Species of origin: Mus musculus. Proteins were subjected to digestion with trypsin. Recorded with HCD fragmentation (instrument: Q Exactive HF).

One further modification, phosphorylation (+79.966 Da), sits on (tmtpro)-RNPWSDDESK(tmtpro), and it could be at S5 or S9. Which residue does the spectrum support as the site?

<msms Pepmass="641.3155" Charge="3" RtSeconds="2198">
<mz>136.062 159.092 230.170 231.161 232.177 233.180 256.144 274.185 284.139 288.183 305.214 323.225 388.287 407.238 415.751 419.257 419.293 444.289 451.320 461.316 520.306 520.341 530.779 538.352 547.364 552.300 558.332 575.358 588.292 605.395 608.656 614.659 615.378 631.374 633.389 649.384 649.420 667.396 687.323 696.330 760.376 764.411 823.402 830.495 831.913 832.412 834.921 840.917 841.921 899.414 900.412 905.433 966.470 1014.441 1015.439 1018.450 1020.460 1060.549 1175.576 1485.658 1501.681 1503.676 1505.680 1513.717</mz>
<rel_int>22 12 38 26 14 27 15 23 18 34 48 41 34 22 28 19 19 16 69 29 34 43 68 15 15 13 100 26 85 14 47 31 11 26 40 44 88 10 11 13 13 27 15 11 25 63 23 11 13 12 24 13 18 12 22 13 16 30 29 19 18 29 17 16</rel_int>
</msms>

b6^2+ at 530.779, b7^2+ at 588.292 and b6 at 1060.549 can be matched with the modification on S9, but not with it on S5. The peptide is (tmtpro)-RNPWSDDES(ph)K(tmtpro), with the modification on S9.

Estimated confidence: 99%
Annotation: immonium W 159.092, b1^2+ 231.161, int(PW-28) 256.144, int(PW) 284.139, b2^2+ 288.183, cleaved tag 305.214, y1 451.320, b1 461.316, y2-98 520.341, b6^2+ 530.779, a2 547.364, b2-17 558.332, b2 575.358, b7^2+ 588.292, precursor-98^3+ 608.656, y3-98 649.384, b9-98^2+ 687.323, y4-98 764.411, y6-98 966.470, b6 1060.549, b7 1175.576